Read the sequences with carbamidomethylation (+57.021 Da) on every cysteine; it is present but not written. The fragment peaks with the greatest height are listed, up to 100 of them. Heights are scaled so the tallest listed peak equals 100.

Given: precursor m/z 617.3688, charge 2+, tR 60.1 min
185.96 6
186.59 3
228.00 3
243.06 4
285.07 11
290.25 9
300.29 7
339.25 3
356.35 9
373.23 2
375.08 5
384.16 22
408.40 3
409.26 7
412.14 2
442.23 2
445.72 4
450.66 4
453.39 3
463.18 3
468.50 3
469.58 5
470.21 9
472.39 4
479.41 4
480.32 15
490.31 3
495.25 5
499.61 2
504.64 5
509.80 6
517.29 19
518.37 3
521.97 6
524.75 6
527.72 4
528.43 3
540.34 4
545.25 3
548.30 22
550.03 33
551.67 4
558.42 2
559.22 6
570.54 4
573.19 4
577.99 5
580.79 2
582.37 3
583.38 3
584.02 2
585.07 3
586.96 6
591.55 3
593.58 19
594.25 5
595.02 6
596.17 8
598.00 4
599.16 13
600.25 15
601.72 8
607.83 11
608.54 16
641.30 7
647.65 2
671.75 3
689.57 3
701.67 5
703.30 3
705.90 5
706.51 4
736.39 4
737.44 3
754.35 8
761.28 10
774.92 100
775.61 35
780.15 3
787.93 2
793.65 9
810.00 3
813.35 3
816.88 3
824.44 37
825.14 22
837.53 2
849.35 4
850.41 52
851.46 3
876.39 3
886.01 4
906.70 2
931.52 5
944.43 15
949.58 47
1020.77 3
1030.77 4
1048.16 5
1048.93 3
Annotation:
| m/z | ion |
|---|---|
| 409.26 | y3 |
| 480.32 | y4 |
| 593.58 | y5 |
| 706.51 | y6 |
| 793.65 | y7 |
| 850.41 | y8 |
| 949.58 | y9 |
| 185.96 | b2 |
| 285.07 | b3 |
| 384.16 | b4 |
| 641.30 | b7 |
| 754.35 | b8 |
| 931.52 | y9-H2O |
| 736.39 | b8-H2O |
| 356.35 | a4 |
| 608.54 | precursor-H2O++ |
| 851.46 | y8 iso1 |
Best hit: GQVVGSIIALDR(+6) [very strong]
Monoisotopic mass: 1232.7184 Da
Explained intensity: 29%
Backbone bonds with an ion: 8 of 11
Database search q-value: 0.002
Protein: Orotate phosphoribosyltransferase 1 (URA5, P13298)
Observed mass: 1232.723 Da

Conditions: Sampled organism(s): Saccharomyces cerevisiae. Recorded for this sample: run type: fraction series; material: daughter cells; time: one synchronized cell cycle from virgin G1 cells; fraction: 9. Proteolysis: trypsin. Mass spectrometer: LTQ Orbitrap. Expect fragment mass errors of up to 0.5 m/z.